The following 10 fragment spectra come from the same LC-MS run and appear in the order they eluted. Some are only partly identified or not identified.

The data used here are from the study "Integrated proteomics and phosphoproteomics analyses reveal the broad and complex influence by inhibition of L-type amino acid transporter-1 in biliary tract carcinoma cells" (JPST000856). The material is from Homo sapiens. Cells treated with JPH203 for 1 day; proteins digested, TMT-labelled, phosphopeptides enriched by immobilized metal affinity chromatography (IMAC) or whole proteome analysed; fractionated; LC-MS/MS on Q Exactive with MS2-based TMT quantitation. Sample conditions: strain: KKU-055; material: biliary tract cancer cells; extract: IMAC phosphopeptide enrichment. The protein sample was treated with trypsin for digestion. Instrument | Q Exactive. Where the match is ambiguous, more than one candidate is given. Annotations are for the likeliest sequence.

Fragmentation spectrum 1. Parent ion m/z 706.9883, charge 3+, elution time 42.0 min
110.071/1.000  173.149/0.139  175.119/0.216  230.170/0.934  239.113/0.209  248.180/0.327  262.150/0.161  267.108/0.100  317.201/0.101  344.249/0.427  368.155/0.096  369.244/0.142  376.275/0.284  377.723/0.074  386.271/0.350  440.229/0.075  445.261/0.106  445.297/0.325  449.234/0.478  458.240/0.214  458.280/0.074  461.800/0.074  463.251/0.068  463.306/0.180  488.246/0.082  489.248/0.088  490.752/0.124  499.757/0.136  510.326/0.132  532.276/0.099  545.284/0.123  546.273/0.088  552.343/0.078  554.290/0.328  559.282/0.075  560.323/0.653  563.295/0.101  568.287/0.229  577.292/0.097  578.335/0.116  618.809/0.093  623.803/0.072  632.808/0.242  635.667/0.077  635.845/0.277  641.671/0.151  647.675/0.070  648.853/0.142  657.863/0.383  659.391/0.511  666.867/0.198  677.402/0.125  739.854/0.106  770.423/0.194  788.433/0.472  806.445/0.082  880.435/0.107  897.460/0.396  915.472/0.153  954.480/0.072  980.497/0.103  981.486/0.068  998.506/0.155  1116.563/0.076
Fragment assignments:
  376.275 y1
  386.271 b1
  915.472 b6
  458.240 b6++
  445.297 y2-H3PO4
  560.323 y3-H3PO4
  659.391 y4-H3PO4
  788.433 y5-H3PO4
  463.251 y6-H3PO4++
  552.343 b3-H2O
  897.460 b6-H2O
  449.234 b6-H2O++
  998.506 b7-H3PO4
  499.757 b7-H3PO4++
  568.287 b8-H3PO4++
  632.808 b9-H3PO4++
  739.854 b11-H3PO4++
  239.113 int(HE-CO)
  267.108 int(HE)
  110.071 H immonium
  230.170 tag ion
Peptide: [TMT6plex]-RPSTEDT[Phospho]HEVDS[Phospho]K[TMT6plex] (confidence 45%); else [TMT6plex]-RPS[Phospho]TEDTHEVDS[Phospho]K[TMT6plex] (confidence 35%); else [TMT6plex]-RPST[Phospho]EDTHEVDS[Phospho]K[TMT6plex] (confidence 15%)
The peaks do not settle the modification site.

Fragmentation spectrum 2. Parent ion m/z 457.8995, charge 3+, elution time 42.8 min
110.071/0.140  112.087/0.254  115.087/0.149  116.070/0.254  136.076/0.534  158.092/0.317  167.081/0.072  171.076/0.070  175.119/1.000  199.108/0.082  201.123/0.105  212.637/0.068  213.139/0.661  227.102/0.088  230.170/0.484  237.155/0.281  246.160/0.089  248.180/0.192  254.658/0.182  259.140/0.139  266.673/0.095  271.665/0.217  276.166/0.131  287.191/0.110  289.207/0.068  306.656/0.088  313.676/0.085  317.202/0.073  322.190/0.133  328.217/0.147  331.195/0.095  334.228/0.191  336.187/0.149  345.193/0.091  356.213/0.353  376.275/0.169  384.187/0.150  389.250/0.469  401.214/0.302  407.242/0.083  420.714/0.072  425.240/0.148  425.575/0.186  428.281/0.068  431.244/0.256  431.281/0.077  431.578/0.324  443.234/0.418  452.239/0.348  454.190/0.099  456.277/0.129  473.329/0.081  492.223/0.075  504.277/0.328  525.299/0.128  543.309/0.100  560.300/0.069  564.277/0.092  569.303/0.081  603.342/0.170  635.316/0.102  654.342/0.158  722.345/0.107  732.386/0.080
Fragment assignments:
  175.119 y1
  276.166 y2
  389.250 y3
  504.277 y4
  603.342 y5
  732.386 y6
  317.202 b1
  237.155 b2++
  492.223 b6++
  158.092 y1-NH3
  259.140 y2-NH3
  456.277 b2-NH3
  271.665 b3-H3PO4++
  336.187 b4-H3PO4++
  443.234 b6-H3PO4++
  289.207 a1
  425.240 p-H3PO4+++
  112.087 R-NH3 immonium
  230.170 tag ion
  425.575 p-H3PO4+++ isotope
Peptide: [TMT6plex]-SRS[Phospho]EVDLTR (confidence 99%)
Molecular formula: C50[13C]4H96N16[15N]O22P
Explained intensity: 42%
Order not shown by the fragments: none

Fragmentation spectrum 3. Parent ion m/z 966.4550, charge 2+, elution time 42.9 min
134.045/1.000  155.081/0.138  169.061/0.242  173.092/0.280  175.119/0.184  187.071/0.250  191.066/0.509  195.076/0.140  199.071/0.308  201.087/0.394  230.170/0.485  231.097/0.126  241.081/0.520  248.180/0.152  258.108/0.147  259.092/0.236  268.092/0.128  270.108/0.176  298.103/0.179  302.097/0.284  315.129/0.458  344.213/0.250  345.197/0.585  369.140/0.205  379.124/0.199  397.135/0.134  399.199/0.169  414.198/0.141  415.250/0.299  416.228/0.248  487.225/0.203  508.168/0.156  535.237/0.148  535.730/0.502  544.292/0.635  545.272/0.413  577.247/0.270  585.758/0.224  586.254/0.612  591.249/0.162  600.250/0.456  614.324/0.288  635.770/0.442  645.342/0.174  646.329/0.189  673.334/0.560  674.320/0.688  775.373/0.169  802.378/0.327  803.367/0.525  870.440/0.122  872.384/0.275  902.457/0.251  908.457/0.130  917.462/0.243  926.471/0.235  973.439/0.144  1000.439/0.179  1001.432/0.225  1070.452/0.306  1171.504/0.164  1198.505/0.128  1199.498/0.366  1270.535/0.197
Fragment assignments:
  175.119 y1
  416.228 y4
  614.324 y6
  187.071 b2
  258.108 b3
  315.129 b4
  414.198 b5
  870.440 b10
  399.199 y4-NH3
  169.061 b2-H2O
  917.462 p-H3PO4++
Peptide: [Acetyl]-SGAGVAAGTRPPSS[Phospho]PTPGSR (confidence 70%); else [Acetyl]-SGAGVAAGTRPPS[Phospho]SPTPGSR (confidence 15%); else something else (confidence 15%)
The peaks do not settle the modification site.

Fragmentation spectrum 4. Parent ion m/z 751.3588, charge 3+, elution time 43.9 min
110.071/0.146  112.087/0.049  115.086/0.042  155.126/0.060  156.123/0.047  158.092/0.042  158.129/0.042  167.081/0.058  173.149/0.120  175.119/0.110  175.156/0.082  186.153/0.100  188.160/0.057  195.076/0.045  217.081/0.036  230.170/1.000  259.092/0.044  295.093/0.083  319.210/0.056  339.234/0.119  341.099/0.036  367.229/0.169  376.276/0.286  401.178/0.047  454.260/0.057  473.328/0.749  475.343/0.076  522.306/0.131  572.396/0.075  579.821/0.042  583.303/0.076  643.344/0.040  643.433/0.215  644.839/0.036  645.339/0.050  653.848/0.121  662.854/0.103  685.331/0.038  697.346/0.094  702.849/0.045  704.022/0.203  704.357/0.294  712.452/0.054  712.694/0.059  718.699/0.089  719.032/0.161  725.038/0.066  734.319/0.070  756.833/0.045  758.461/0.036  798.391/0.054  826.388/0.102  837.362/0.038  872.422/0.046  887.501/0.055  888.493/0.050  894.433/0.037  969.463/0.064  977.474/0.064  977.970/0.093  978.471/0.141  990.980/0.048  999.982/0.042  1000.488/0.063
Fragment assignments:
  376.276 y1
  473.328 y2
  643.433 y4
  758.461 y5
  887.501 y6
  522.306 y7++
  579.821 y8++
  367.229 b1
  454.260 b2
  583.303 b3
  697.346 b4
  826.388 b5
  894.433 y14-H3PO4++
  339.234 a1
  798.391 a5
  718.699 p-H3PO4+++
  401.178 int(DRE)
  110.071 H immonium
  112.087 R-NH3 immonium
  230.170 tag ion
  719.032 p-H3PO4+++ isotope
Peptide: [TMT6plex]-HSENETS[Phospho]DREDGLPK[TMT6plex] (confidence 50%); else [TMT6plex]-HSENET[Phospho]SDREDGLPK[TMT6plex] (confidence 45%)
The peaks do not settle the modification site.

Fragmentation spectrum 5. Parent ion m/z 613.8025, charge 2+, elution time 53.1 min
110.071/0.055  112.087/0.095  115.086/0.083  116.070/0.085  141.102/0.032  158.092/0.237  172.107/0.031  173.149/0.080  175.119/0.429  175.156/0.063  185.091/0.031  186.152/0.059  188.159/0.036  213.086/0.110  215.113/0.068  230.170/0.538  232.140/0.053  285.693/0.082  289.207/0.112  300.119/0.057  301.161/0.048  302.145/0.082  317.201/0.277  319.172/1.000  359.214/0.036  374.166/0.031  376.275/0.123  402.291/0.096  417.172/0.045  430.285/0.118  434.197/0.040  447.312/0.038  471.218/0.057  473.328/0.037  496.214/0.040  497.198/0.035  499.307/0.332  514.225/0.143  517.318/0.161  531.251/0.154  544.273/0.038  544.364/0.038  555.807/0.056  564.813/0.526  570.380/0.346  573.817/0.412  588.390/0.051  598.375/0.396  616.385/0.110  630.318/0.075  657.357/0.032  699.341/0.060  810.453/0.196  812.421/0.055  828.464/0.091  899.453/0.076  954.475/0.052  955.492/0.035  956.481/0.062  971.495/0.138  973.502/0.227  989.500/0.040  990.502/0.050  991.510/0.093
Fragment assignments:
  175.119 y1
  232.140 y2
  319.172 y3
  434.197 y4
  531.251 y5
  630.318 y6
  317.201 b1
  430.285 b2
  158.092 y1-NH3
  215.113 y2-NH3
  301.161 y3-H2O
  302.145 y3-NH3
  417.172 y4-NH3
  514.225 y5-NH3
  699.341 y7-H3PO4
  812.421 y8-H3PO4
  499.307 b3-H3PO4
  598.375 b4-H3PO4
  810.453 b6-H3PO4
  289.207 a1
  402.291 a2
  564.813 p-H3PO4++
  185.091 int(PD-CO)
  213.086 int(PD)
  300.119 int(PDS)
  112.087 R-NH3 immonium
  230.170 tag ion
Peptide: [TMT6plex]-SLS[Phospho]VPDSGR (confidence 99%)
Molecular formula: C45[13C]4H85N13[15N]O20P
Explained intensity: 63%
Order not shown by the fragments: none

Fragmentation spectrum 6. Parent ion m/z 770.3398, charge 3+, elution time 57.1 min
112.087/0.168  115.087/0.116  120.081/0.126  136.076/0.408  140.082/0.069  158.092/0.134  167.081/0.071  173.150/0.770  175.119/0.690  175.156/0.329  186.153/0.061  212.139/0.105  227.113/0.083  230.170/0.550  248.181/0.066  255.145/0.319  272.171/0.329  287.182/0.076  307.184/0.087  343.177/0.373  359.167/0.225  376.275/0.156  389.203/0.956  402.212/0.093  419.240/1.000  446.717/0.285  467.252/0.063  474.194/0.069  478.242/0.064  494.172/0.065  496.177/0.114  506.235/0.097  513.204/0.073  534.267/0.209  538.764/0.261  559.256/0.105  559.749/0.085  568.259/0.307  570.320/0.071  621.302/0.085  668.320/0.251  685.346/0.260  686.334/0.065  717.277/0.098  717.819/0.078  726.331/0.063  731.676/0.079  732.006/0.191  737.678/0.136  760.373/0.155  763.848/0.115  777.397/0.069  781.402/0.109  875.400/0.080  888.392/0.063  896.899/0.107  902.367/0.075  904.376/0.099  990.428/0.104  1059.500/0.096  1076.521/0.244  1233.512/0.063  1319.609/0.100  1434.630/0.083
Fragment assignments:
  175.119 y1
  272.171 y2
  419.240 y3
  534.267 y4
  777.397 y6
  389.203 y6++
  446.717 y7++
  568.259 y9++
  763.848 y12++
  158.092 y1-NH3
  255.145 y2-NH3
  402.212 y3-NH3
  760.373 y6-NH3
  875.400 y7-NH3
  990.428 y8-NH3
  559.256 y9-H2O++
  559.749 y9-NH3++
  1233.512 y10-NH3
  570.320 b3-H3PO4
  685.346 b4-H3PO4
  343.177 b4-H3PO4++
  1076.521 b7-H3PO4
  538.764 b7-H3PO4++
  1319.609 b9-H3PO4
  1434.630 b10-H3PO4
  717.819 b10-H3PO4++
  896.899 b13-H3PO4++
  737.678 p-H3PO4+++
  359.167 int(DSR)
  474.194 int(DDSR)
  506.235 int(SRDF)
  112.087 R-NH3 immonium
  120.081 F immonium
  136.076 Y immonium
  230.170 tag ion
Peptide: [TMT6plex]-S[Phospho]RDDLYDQDDSRDFPR (confidence 99%)
Molecular formula: C90[13C]4H143N27[15N]O38P
Explained intensity: 70%
Order not shown by the fragments: S1-D4, L5-D7, Q8-D9, S11-R12

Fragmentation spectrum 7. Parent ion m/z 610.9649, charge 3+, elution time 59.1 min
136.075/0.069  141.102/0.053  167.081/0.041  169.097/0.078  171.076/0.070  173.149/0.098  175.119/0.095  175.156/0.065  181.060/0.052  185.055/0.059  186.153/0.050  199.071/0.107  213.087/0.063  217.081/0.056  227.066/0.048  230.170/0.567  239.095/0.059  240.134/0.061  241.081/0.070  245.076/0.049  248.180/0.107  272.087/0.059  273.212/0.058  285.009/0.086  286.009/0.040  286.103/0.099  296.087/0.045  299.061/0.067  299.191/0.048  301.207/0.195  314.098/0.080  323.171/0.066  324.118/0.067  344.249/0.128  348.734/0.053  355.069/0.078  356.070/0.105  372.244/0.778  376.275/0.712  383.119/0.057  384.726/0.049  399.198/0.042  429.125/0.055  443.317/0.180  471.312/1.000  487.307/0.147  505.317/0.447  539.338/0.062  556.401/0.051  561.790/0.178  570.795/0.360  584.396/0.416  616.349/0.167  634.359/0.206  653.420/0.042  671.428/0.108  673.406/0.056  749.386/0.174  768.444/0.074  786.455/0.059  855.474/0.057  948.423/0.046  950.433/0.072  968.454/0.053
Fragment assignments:
  376.275 y1
  505.317 y2
  634.359 y3
  749.386 y4
  301.207 b1
  372.244 b2
  471.312 b3
  584.396 b4
  671.428 b5
  786.455 b6
  487.307 y2-H2O
  616.349 y3-H2O
  653.420 b5-H2O
  768.444 b6-H2O
  855.474 b7-H3PO4
  273.212 a1
  344.249 a2
  443.317 a3
  556.401 a4
  217.081 int(ED-CO)
  227.066 int(ED-H2O)
  245.076 int(ED)
  230.170 tag ion
Peptide: [TMT6plex]-AAVLSDS[Phospho]EDEEK[TMT6plex] (confidence 95%)
Molecular formula: C68[13C]8H126N15[15N]2O32P
Explained intensity: 65%
Order not shown by the fragments: S7-E8

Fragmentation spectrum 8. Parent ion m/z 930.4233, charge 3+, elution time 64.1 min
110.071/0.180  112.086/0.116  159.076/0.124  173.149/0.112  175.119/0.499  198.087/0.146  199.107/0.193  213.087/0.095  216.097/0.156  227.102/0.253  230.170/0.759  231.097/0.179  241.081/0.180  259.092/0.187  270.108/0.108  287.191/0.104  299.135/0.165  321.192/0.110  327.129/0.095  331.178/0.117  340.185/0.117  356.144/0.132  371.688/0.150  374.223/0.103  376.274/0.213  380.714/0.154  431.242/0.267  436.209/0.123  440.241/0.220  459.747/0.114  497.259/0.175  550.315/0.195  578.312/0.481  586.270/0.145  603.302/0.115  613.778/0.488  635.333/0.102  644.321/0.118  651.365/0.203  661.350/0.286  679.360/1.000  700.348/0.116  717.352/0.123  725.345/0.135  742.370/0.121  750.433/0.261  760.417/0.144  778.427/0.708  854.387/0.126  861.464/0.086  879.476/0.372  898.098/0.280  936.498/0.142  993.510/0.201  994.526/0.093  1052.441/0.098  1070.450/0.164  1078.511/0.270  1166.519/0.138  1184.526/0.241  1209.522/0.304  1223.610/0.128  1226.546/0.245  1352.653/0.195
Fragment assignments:
  175.119 y1
  287.191 b1
  374.223 b2
  431.242 b3
  578.312 b4
  679.360 b5
  778.427 b6
  879.476 b7
  936.498 b8
  993.510 b9
  1223.610 b11
  1352.653 b12
  742.370 y9-H3PO4
  371.688 y9-H3PO4++
  436.209 y10-H3PO4++
  1226.546 y13-H3PO4
  613.778 y13-H3PO4++
  661.350 b5-H2O
  760.417 b6-H2O
  861.464 b7-H2O
  550.315 a4
  651.365 a5
  750.433 a6
  159.076 int(TG)
  198.087 int(TGG-H2O)
  199.107 int(PE-CO)
  213.087 int(TE-H2O)
  216.097 int(TGG)
  227.102 int(PE)
  231.097 int(TE)
  241.081 int(EE-H2O)
  259.092 int(EE)
  340.185 int(ELP)
  356.144 int(PEE)
  112.086 R-NH3 immonium
  230.170 tag ion
Peptide: [TMT6plex]-GSGFTVTGGTEELPEEEGGGGS[Phospho]GGRR (confidence 99%)
Molecular formula: C108[13C]4H179N33[15N]O47P
Explained intensity: 68%
Order not shown by the fragments: T10-E11, L13-R25

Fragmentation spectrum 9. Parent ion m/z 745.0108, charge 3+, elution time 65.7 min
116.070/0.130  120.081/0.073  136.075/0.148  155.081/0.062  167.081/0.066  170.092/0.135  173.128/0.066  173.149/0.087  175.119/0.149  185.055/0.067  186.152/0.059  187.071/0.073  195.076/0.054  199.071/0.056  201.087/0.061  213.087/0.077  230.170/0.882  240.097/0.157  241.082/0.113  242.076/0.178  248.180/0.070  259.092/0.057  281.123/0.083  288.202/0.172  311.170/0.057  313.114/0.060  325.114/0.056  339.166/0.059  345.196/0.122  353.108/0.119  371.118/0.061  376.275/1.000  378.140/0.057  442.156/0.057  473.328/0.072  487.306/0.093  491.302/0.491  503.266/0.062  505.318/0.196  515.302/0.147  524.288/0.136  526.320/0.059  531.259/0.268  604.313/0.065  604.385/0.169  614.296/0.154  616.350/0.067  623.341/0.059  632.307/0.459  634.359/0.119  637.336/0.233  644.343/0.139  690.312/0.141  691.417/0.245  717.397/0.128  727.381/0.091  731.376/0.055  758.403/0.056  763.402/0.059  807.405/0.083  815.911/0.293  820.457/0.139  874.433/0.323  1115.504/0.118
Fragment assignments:
  376.275 y1
  491.302 y2
  604.385 y3
  691.417 y4
  820.457 y5
  345.196 b1
  531.259 b3
  632.307 b4
  874.433 b6
  614.296 b4-H2O
  727.381 b5-H2O
  1115.504 b9-H3PO4
  503.266 a3
  604.313 a4
  230.170 tag ion
Peptide: [TMT6plex]-DGETLEGS[Phospho]DAEESLDK[TMT6plex] (confidence 99%)
Molecular formula: C83[13C]8H148N19[15N]2O41P
Explained intensity: 49%
Order not shown by the fragments: G2-E3, L5-E6, G7-E11

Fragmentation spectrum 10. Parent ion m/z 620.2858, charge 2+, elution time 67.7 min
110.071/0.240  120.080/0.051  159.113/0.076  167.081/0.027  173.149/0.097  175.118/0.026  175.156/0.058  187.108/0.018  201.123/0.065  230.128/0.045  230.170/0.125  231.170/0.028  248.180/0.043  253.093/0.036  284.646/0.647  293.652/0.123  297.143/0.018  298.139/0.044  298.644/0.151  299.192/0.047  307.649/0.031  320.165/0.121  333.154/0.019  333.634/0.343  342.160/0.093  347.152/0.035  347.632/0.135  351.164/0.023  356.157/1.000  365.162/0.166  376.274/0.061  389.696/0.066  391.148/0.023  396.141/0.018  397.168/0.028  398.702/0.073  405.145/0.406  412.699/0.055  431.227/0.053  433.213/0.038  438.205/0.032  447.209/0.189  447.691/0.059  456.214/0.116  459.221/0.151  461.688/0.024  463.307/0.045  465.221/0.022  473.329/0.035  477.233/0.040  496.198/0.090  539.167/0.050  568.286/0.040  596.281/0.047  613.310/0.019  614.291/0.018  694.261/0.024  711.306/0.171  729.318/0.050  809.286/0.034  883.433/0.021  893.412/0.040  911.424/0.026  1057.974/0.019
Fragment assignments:
  231.170 y2
  397.168 b1
  694.261 b3
  809.286 b4
  405.145 b4++
  461.688 b5++
  459.221 b2-H3PO4
  596.281 b3-H3PO4
  711.306 b4-H3PO4
  356.157 b4-H3PO4++
  396.141 b4-H2O++
  412.699 b5-H3PO4++
  911.424 b6-H3PO4
  456.214 b6-H3PO4++
  496.198 b6-H2O++
  159.113 int(SV-CO)
  187.108 int(SV)
  201.123 int(LS)
  253.093 int(HD)
  110.071 H immonium
  230.170 tag ion
Peptide: [TMT6plex]-S[Phospho]C[Carbamidomethyl]HDLSVL (confidence 99%)
Molecular formula: C46[13C]4H84N12[15N]O19PS
Explained intensity: 45%
Order not shown by the fragments: C2-H3, V7-L8